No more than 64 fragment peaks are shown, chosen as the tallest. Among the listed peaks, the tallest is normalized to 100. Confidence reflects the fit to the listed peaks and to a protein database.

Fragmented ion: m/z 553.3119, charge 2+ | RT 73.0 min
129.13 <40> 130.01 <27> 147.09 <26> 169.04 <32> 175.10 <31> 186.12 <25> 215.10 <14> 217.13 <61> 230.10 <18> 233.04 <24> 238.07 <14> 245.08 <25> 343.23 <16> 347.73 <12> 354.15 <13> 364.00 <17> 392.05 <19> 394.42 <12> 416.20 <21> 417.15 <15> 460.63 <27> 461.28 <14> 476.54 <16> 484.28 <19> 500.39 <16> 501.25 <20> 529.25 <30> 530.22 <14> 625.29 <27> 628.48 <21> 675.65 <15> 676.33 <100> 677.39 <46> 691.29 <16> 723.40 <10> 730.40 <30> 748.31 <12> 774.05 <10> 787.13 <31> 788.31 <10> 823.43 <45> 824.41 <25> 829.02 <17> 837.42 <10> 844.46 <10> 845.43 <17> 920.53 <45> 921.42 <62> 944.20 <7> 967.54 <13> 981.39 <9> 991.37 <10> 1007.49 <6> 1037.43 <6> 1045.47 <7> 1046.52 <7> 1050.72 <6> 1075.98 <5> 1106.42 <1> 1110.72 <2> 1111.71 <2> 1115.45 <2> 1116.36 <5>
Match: ANPFFLLQR
Assignment confidence: confident
Modified residues: none; Chemical formula: C53H80N14O12; Calculated mass: 1104.6080 Da; Explained intensity: 35%; Stretches of unproven order: A1-N2, L7-Q8
Fragment matches: 169.04 b2-NH3 | 175.10 y1 | 186.12 b2 | 416.20 y3 | 460.63 y7++ | 529.25 y4 | 530.22 y4 iso1 | 676.33 y5 | 677.39 y5 iso1 | 823.43 y6 | 824.41 y6 iso1 | 920.53 y7

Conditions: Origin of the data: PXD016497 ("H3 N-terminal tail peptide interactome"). In terms of species, the sample is from Xenopus laevis. Conditions of this sample: material: egg extract; extract: biotinylated H3.3 N-terminal tail peptide pull-down, streptavidin beads. Digestion: trypsin. Precursors were fragmented using HCD; instrument: Orbitrap Fusion. Fragment masses are of low resolution, good to about 0.5 m/z.